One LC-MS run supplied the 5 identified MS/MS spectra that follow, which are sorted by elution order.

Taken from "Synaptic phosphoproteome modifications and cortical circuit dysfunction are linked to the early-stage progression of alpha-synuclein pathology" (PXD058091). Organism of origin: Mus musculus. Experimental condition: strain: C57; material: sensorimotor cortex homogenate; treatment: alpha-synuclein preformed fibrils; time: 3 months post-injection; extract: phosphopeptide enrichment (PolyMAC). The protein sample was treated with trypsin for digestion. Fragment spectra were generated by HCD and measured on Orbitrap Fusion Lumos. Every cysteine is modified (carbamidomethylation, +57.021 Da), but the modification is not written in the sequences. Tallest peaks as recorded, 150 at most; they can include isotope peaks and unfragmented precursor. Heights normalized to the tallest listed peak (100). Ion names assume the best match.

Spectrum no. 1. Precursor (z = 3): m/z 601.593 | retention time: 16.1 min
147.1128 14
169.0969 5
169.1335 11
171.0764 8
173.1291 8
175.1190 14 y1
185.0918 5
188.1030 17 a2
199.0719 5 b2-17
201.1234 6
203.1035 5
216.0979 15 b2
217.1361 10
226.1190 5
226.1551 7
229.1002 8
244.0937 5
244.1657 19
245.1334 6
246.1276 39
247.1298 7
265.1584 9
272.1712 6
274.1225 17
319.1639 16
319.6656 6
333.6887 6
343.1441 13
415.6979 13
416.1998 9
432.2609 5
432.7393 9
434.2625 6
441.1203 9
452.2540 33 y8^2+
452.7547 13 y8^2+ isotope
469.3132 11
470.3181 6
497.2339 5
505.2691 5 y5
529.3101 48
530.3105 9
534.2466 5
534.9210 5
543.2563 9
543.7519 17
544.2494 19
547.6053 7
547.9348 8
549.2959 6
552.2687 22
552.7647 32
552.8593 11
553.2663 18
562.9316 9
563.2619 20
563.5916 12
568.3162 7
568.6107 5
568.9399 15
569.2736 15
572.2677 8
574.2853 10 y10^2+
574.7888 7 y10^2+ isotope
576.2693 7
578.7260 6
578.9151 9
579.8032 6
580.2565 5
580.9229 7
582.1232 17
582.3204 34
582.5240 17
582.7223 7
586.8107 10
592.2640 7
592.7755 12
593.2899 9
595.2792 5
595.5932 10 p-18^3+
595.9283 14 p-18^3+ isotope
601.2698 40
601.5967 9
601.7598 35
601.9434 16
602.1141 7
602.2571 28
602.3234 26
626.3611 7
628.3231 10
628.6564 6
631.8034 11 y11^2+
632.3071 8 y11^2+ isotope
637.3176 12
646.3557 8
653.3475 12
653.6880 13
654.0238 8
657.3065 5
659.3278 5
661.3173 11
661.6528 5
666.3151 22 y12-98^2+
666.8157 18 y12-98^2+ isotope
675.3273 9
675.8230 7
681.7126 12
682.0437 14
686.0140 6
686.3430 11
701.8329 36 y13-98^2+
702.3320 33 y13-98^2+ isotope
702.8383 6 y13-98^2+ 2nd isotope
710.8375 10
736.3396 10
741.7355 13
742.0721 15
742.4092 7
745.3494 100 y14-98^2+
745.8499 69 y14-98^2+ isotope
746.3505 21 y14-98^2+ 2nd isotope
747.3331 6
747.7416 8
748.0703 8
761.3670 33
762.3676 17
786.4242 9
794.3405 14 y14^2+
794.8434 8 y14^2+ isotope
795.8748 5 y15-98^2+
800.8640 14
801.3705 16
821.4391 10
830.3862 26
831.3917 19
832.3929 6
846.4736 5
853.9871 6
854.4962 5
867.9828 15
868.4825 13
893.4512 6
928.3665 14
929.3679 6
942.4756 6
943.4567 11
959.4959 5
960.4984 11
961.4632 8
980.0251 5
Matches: {"NTSAS[Phospho]DEDERLSVGSR": "90%", "NTS[Phospho]ASDEDERLSVGSR": "10%"}

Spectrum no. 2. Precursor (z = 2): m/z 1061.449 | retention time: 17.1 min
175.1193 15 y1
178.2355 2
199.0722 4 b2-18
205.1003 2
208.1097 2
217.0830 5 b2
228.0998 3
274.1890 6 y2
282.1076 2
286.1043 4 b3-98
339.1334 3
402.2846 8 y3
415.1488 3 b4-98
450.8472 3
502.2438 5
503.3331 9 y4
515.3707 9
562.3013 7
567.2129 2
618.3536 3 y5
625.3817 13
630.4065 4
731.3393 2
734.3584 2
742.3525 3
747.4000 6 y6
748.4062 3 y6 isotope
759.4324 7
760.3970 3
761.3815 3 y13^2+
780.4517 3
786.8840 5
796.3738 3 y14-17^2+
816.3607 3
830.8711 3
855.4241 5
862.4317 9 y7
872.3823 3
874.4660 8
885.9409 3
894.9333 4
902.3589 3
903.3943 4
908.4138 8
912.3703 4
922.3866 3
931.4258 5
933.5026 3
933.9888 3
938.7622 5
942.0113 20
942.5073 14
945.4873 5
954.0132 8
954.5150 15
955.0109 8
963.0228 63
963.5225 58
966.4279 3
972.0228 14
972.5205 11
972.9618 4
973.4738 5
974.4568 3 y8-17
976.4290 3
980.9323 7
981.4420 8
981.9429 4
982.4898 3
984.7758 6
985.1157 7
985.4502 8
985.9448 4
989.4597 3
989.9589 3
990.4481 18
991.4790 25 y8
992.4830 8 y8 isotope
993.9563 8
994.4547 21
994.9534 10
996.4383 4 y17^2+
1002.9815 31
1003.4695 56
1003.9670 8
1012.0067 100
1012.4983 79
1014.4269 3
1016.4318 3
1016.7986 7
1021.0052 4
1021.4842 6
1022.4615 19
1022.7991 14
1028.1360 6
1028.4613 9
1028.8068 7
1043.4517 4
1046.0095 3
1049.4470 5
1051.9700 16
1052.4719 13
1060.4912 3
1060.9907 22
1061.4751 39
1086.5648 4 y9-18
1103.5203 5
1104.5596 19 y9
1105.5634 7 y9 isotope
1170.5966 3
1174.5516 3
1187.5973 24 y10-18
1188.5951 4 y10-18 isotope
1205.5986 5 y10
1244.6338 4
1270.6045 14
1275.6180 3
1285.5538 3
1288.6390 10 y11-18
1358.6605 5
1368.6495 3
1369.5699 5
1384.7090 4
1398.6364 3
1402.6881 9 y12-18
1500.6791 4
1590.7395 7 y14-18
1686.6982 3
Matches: {"ESS[Phospho]ESTNTTIEDEDTKVR at M+1": "90%"}

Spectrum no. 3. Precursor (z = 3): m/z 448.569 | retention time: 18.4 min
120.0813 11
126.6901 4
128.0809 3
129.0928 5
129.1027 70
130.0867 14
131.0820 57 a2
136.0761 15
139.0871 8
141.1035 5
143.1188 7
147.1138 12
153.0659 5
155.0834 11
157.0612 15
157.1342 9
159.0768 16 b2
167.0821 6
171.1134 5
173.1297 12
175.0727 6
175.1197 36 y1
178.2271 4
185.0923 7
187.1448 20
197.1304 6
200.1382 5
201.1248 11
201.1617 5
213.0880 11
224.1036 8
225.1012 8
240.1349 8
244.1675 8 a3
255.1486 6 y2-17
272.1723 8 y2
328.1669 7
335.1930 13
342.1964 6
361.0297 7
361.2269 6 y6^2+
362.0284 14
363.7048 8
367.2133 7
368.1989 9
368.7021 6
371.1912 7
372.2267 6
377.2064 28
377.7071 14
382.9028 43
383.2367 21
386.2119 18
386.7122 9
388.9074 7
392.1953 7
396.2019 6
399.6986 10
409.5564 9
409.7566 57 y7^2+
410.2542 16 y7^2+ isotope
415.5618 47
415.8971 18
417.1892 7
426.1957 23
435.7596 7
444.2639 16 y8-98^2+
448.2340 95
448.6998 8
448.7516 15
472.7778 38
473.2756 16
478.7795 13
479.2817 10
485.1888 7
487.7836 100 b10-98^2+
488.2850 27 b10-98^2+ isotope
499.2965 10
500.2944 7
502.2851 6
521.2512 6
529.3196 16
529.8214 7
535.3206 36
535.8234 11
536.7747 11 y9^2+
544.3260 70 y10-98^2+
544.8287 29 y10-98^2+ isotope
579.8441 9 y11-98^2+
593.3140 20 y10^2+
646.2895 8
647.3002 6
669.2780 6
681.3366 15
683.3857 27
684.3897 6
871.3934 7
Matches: {"SAISS[Phospho]PPRPVPR": "98%"}

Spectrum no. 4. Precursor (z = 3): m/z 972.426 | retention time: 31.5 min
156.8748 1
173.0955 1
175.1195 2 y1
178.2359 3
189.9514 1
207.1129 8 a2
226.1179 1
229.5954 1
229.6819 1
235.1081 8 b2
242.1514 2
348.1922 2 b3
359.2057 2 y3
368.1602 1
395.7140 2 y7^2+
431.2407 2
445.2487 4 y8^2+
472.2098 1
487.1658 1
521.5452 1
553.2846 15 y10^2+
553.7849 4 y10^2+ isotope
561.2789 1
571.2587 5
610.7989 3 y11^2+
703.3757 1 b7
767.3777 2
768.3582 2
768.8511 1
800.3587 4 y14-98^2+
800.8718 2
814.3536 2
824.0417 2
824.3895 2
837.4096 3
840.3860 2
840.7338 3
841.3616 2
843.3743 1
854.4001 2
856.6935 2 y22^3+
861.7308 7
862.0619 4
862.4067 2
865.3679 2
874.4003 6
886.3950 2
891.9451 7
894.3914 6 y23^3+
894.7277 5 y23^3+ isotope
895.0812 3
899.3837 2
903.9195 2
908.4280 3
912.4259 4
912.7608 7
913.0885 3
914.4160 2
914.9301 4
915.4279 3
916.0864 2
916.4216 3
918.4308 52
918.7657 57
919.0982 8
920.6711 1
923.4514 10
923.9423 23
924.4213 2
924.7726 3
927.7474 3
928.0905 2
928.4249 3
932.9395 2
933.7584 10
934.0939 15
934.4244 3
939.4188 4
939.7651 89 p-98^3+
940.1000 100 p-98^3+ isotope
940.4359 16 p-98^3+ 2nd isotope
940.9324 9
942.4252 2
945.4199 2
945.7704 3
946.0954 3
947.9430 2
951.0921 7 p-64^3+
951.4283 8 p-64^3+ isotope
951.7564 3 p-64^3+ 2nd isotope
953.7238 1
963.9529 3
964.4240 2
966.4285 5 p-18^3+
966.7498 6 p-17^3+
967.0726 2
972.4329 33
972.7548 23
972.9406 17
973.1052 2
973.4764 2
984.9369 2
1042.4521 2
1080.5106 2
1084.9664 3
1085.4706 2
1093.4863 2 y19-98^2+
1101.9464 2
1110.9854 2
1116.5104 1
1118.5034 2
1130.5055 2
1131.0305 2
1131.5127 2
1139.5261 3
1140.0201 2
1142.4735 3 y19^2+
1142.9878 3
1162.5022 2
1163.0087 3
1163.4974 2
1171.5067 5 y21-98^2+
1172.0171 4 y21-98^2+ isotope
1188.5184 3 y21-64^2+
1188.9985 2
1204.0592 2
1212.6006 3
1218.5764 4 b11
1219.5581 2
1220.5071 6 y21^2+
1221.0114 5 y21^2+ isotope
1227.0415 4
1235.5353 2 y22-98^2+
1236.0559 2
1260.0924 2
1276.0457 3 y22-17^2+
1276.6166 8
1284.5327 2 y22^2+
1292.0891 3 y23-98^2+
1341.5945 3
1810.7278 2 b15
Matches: {"AYLQGVAEDRDYM[Oxidation]S[Phospho]DSEVSSTRPSR": "99%"}

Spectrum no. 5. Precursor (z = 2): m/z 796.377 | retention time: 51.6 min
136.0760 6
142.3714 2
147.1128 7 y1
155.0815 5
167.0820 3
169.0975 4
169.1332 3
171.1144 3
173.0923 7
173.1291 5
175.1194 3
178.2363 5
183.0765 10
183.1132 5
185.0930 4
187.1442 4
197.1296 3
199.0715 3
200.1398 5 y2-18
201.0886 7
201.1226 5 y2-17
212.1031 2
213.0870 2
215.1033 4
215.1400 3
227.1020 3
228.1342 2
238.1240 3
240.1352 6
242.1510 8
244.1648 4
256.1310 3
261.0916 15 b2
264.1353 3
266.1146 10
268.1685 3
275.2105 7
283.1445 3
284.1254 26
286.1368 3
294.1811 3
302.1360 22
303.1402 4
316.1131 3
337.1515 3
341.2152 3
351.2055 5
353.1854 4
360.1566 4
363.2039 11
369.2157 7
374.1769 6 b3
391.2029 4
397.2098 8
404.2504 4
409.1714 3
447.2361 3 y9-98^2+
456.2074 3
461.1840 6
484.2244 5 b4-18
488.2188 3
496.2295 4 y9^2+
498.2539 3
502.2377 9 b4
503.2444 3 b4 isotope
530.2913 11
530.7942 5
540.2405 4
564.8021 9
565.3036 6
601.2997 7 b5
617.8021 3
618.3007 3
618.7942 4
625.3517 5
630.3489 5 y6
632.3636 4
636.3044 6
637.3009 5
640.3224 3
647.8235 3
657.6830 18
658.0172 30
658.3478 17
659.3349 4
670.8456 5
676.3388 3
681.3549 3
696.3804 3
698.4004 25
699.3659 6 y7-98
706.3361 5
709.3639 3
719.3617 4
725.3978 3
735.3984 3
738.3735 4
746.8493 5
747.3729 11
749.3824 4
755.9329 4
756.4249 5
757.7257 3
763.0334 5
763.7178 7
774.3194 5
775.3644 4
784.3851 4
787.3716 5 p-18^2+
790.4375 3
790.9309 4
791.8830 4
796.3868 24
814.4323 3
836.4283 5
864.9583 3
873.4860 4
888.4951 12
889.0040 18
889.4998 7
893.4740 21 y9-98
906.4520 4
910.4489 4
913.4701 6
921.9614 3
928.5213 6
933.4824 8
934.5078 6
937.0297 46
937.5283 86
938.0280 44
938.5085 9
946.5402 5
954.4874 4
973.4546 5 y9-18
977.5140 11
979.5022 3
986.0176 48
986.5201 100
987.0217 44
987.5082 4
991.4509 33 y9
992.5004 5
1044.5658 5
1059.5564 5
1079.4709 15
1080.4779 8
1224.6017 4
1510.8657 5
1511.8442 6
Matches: {"MEIQVPPS[Phospho]PTDVAK": "90%"}